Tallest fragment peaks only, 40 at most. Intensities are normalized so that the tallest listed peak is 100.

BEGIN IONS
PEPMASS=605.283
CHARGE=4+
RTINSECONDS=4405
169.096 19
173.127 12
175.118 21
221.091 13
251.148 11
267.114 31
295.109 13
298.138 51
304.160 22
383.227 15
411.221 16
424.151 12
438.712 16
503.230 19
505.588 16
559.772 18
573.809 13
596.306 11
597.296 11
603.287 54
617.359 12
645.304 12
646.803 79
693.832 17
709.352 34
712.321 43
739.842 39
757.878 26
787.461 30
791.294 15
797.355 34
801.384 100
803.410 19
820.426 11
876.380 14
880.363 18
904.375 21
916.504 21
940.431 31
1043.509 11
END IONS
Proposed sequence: KPENQDIDWSSIEGETREER (0.99)
Monoisotopic mass: 2417.1095 Da
Explained intensity: 52%
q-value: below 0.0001
From protein: Lymphocyte cytosolic protein 1 (L-plastin) (LCP1, A0A671TQQ4)
Taxon: Sparus aurata
Precursor neutral mass: 2417.103 Da
Annotation:
169.096	b3-H2O^2+
175.118	y1
304.160	y2
438.712	y7^2+
503.230	y8^2+
559.772	y9^2+
597.296	b5
603.287	y10^2+
646.803	y11^2+
712.321	b6
739.842	y12^2+
797.355	y13^2+
801.384	y6-H2O
940.431	b8

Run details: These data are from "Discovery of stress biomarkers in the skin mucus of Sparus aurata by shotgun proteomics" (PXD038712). The analysed material came from Sparus aurata. Sample conditions: material: skin mucus; treatment: repeated net-handling. Proteolysis: trypsin. MS used: Q Exactive.